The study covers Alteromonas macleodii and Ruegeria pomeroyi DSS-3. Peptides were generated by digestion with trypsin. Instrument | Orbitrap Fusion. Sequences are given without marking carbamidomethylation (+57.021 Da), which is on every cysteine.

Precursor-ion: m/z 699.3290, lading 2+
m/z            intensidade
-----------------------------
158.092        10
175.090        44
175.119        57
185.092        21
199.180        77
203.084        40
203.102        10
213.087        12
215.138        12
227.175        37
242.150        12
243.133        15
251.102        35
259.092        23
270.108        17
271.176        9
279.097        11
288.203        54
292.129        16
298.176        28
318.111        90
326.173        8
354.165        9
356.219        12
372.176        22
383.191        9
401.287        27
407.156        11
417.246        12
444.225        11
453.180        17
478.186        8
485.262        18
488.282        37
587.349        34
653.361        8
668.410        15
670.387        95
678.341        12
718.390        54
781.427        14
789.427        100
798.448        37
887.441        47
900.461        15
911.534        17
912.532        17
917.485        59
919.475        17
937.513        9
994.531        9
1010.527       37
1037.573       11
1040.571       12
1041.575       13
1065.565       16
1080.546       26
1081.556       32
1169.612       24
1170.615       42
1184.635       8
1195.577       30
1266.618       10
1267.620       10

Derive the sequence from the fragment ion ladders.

Precursor: m/z 699.3290; charge: 2+; neutral mass: 1396.643 Da.

Stepping through the y ions from the C-terminus, beginning from water plus a proton (19.018):
y1 175.119: +156.101 = R
y2 288.203: +113.084 = L/I
y3 417.246: +129.043 = E
y4 488.282: +71.036 = A
y5 587.349: +99.067 = V
y6 718.390: +131.041 = M
y7 789.427: +71.037 = A
y8 917.485: +128.058 = Q
y9 1080.546: +163.061 = Y
y10 1195.577: +115.031 = D
y11 1266.618: +71.041 = A
MH+ - last y ion: 131.03 = M

The b ladder begins at 1.007 (a proton) and is read from the N-terminus:
b2 203.084: +202.077 = perhaps A + M, or D + S, or T + T (order unknown)
b3 318.111: +115.027 = D

Record: peptide MADYQAMVAELR, matched; mass 1396.648 Da, calculated. Caveat: nothing in these steps tells L from I.

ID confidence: almost certain
Annotated peaks: 158.092 is y1-NH3, 175.090 is a2, 175.119 is y1, 203.084 is b2, 215.138 is int. EL-CO, 243.133 is int. EL, 251.102 is int. DY-CO, 271.176 is y2-NH3, 279.097 is int. DY, 288.203 is y2, 292.129 is int. YQ, 318.111 is b3, 407.156 is int. DYQ, 417.246 is y3, 488.282 is y4, 587.349 is y5, 718.390 is y6, 789.427 is y7, 900.461 is y8-NH3, 917.485 is y8, 1080.546 is y9, 1081.556 is y9 iso1, 1195.577 is y10, 1266.618 is y11, 1267.620 is y11 iso1
Probably co-isolated: LIEELQPGDLIR (2+, m/z 698.40): 227.175 is b2, 356.219 is b3, 401.287 is y3, 485.262 is b4, 670.387 is y6, 798.448 is y7, 911.534 is y8, 1040.571 is y9, 1169.612 is y10